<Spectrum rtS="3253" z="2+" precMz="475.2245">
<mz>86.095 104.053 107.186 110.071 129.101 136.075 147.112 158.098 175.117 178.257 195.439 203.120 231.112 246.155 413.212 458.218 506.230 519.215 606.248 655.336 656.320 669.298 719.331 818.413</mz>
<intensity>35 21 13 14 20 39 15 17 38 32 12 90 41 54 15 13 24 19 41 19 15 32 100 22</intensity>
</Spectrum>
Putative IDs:
1. MVLSNDDR 99%
Chemical formula: C37H64N12O15S
Calculated mass: 948.4335 Da
Matched intensity: 55%
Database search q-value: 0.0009
Residues the ladder does not order: N5-D7
Interpreted peaks: 175.117 y1, 519.215 y4, 606.248 y5, 719.331 y6, 818.413 y7, 231.112 b2, 203.120 a2, 86.095 imm. L/I, 104.053 imm. M

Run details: Sample details: organism: Saccharomyces cerevisiae. Cleavage enzyme: trypsin. The fragmentation method was HCD.